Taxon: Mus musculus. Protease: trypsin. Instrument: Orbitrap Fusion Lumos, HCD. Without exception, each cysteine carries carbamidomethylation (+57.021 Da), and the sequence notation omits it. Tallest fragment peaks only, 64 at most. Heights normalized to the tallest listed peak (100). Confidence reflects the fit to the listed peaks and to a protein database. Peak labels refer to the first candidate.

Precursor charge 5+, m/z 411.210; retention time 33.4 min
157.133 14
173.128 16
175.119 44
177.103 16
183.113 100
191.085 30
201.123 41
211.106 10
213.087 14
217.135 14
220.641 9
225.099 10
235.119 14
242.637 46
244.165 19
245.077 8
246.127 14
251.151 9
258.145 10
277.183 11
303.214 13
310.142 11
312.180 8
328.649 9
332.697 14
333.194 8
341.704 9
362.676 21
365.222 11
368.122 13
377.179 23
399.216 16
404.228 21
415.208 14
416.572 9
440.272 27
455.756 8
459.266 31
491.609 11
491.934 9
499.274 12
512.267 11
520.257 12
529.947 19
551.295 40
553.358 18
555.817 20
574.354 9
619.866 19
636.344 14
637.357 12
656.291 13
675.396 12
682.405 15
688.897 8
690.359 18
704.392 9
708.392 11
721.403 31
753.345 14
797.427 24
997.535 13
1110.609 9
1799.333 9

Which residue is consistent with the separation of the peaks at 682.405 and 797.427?
The distance between the peaks is 115.022, which fits the residue mass of aspartate (D), 115.027.

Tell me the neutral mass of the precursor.
2051.014 Da, where the mass equals 5 times (m/z − 1.00728).

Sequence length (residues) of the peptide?
17 residues long.

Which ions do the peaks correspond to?
303.214 y2 +RK
440.272 y3 +H
220.641 y3 2+
553.358 y4 +L
277.183 y4 2+
682.405 y5 +E
341.704 y5 2+
797.427 y6 +D
399.216 y6 2+
455.756 y7 2+ +L
997.535 y8 +S
499.274 y8 2+
555.817 y9 2+ +L
619.866 y10 2+ +K
459.266 y11 3+ +H
332.697 y5-H2O 2+
333.194 y5-NH3 2+
211.106 b2-H2O
201.123 a2
368.122 int. DDH

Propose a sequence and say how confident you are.
EVSMDDHKLSLDELHRK
How sure: confident
Alternative assignments: none in contention

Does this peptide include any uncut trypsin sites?
2, located after K8 and R16.

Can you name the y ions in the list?
y2, y3, y4, y5, y6, y7, y8, y9, y10 and y11.